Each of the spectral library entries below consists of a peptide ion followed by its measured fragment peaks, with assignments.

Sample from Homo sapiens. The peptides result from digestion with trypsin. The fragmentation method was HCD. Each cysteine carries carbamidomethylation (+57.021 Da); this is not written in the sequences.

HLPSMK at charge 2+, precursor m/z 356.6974
110.073 / 0.665 (immonium H)
114.023 / 0.014
126.605 / 0.015
129.104 / 0.349 (y(1)-H2O)
130.089 / 0.243 (y(1)-NH3)
136.078 / 0.024
138.068 / 0.022
143.119 / 0.015
147.107 / 0.014
147.115 / 0.218 (y(1))
149.026 / 0.028
157.086 / 0.085
157.098 / 0.016 (internal PS-CO)
164.083 / 0.018
167.084 / 0.040 (internal PS-H2O)
174.117 / 0.015
175.121 / 0.021
178.137 / 0.157
183.103 / 0.020
185.095 / 0.043 (internal PS)
206.133 / 0.046
213.188 / 0.023
223.098 / 0.044
223.159 / 0.871 (a(2))
227.084 / 0.020
241.077 / 0.028
245.073 / 0.044
249.190 / 0.036
251.154 / 1.000 (b(2))
257.071 / 0.032
260.147 / 0.033 (y(2)-H2O)
278.157 / 0.179 (y(2))
284.013 / 0.030
285.013 / 0.038
286.013 / 0.051
287.011 / 0.045
289.174 / 0.025
298.126 / 0.046 (internal PSM-H2O)
298.180 / 0.028 (internal LPS)
315.042 / 0.022
316.138 / 0.034 (internal PSM)
325.217 / 0.086
334.147 / 0.025
359.033 / 0.029
365.190 / 0.141 (y(3))
417.231 / 0.030 (b(4)-H2O)
435.242 / 0.149 (b(4))
444.233 / 0.108 (y(4)-H2O)
462.246 / 0.628 (y(4))
497.283 / 0.023
575.331 / 0.126 (y(5))
643.716 / 0.025
Chance of being right: 99%

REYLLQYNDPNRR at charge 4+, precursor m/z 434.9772
110.072 / 0.039
112.087 / 0.035 (immonium R-NH3)
120.081 / 0.029
129.103 / 0.220
130.087 / 0.100
131.118 / 0.026
136.076 / 0.176 (immonium Y)
147.113 / 0.217
157.109 / 0.039 (y(1)-H2O)
175.119 / 0.140 (y(1))
230.077 / 0.017 (internal ND)
241.130 / 0.025
242.150 / 0.041 (internal LQ)
242.187 / 0.057
246.124 / 0.021
247.108 / 0.064
254.161 / 0.023
260.197 / 0.548
264.134 / 0.029
269.124 / 0.025 (b(2)-NH3)
271.662 / 0.204 (y(4)++)
286.151 / 0.110 (b(2))
368.204 / 0.031 (internal PNR)
382.221 / 0.026
386.215 / 0.059
389.145 / 0.029
393.141 / 0.018 (internal YND)
417.247 / 0.034
421.220 / 0.165 (a(3))
428.237 / 0.032 (y(3)-NH3)
448.234 / 0.018
449.215 / 0.416 (b(3))
467.309 / 0.017
467.729 / 0.076 (y(7)++)
482.283 / 0.024
495.305 / 0.024
500.293 / 0.017
503.189 / 0.070
504.181 / 0.032
516.315 / 0.019
517.278 / 0.018
521.199 / 0.024 (internal QYND)
522.753 / 0.022 (y(8)-H2O++)
523.247 / 0.059 (y(8)-NH3++)
525.291 / 0.146 (y(4)-NH3)
531.758 / 0.066 (y(8)++)
534.304 / 0.345 (a(4))
538.348 / 0.038
542.317 / 0.159 (y(4))
551.285 / 0.019
562.299 / 0.657 (b(4))
588.300 / 0.031 (y(9)++)
592.318 / 0.027
593.306 / 0.058
610.331 / 1.000
628.326 / 0.026
629.405 / 0.023
640.322 / 0.035 (y(5)-NH3)
647.388 / 0.074 (a(5))
675.384 / 0.128 (b(5))
723.417 / 0.130
741.429 / 0.028
754.358 / 0.034 (y(6)-NH3)
803.445 / 0.024 (b(6))
Chance of being right: 99%